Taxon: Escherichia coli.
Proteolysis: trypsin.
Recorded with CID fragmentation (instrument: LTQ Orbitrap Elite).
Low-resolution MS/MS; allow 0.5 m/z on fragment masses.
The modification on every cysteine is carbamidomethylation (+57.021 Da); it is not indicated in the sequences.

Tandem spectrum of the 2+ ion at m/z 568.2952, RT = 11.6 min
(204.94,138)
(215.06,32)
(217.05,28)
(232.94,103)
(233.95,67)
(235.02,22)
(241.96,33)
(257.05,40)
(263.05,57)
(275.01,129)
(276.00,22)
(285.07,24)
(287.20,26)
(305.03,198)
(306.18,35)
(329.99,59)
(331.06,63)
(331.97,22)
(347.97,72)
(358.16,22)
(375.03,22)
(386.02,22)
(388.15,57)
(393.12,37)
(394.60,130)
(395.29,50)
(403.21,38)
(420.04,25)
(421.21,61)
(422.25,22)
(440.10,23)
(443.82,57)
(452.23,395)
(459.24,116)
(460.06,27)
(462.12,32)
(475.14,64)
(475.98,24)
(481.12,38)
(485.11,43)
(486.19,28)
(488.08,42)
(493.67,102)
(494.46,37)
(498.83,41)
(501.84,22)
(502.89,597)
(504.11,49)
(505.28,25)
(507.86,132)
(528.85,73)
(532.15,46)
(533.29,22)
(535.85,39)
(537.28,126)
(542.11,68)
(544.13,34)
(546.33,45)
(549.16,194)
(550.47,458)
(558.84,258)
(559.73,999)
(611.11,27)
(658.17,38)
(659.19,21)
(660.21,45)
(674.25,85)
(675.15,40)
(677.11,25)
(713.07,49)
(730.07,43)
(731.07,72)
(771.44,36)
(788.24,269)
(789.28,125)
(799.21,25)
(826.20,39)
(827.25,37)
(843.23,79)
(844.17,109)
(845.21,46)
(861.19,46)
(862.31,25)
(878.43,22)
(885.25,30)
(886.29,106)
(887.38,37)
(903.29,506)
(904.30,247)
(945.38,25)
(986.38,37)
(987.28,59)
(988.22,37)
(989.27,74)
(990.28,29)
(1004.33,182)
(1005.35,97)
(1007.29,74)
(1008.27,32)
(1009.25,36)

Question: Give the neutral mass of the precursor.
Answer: Using (m/z − 1.00728) × 2, the mass is 1134.576 Da.

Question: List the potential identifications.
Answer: MTDNNTALKK
Reliability: firm

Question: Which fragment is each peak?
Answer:
  204.94 a2
  232.94 b2
  257.05 y2-H2O
  275.01 y2
  329.99 b3-H2O
  347.97 b3
  388.15 y3
  394.60 y7 2+
  452.23 y8 2+
  459.24 y4
  460.06 y4 13C
  493.67 y9-H2O 2+
  502.89 y9 2+
  674.25 y6
  675.15 y6 13C
  677.11 b6
  730.07 b7-H2O
  731.07 b7-NH3
  788.24 y7
  789.28 y7 13C
  843.23 b8-H2O
  844.17 b8-NH3
  845.21 b8-NH3 13C
  861.19 b8
  862.31 b8 13C
  886.29 y8-NH3
  887.38 y8-NH3 13C
  903.29 y8
  904.30 y8 13C
  986.38 y9-H2O
  989.27 b9
  990.28 b9 13C
  1004.33 y9
  1005.35 y9 13C

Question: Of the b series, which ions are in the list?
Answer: b2, b3, b6, b8 and b9.

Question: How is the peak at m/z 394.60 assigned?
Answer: m/z 394.60 = y7 2+; the last 7 residues (NNTALKK), charge 2+.